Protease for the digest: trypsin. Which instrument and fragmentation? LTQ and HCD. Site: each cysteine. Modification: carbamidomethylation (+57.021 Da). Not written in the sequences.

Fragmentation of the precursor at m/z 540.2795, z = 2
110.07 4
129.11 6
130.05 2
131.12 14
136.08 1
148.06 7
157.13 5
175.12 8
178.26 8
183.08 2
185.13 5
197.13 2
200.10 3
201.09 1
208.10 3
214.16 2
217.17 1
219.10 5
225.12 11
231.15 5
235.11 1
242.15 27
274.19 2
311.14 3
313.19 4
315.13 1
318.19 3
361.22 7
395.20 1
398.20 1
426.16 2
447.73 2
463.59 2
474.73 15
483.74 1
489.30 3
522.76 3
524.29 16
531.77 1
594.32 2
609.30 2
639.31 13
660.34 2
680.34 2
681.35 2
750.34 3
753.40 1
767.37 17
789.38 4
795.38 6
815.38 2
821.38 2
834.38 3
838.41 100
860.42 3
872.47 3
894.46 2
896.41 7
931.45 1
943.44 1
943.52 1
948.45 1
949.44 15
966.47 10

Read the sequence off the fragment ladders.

In neutral form, the 2+ precursor at m/z 540.2795 has a mass of 1078.544 Da.

y ladder (C-terminus first), start = water + proton (19.018):
y1 175.12: +156.10 = R
y2 274.19: +99.07 = V
y3 361.22: +87.03 = S
y4 524.29: +163.07 = Y
y5 639.31: +115.02 = D
y6 767.37: +128.06 = Q
y7 838.41: +71.04 = A
y8 966.47: +128.06 = Q
From the final y ion to the whole peptide (MH+): 113.08 = L/I

Series: b; read from: N-terminus; start: a proton (1.007):
b2 242.15: +241.14 = tentatively L/I + Q, order unknown
b3 313.19: +71.04 = A

Peptide: IQAQDYSVR | calculated mass: 1078.541 Da. These steps cannot tell L from I.

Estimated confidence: 99%
Peaks accounted for:
136.08,Imm-Y
175.12,y1+
200.10,internal QA
214.16,a2+
225.12,b2-NH3+
242.15,b2+
274.19,y2+
313.19,b3+
315.13,internal AQD
361.22,y3+
474.73,y8-H2O++
483.74,y8++
524.29,y4+
531.77,parent-NH3++
639.31,y5+
750.34,y6-NH3+
767.37,y6+
821.38,y7-NH3+
838.41,y7+
948.45,y8-H2O+
949.44,y8-NH3+
966.47,y8+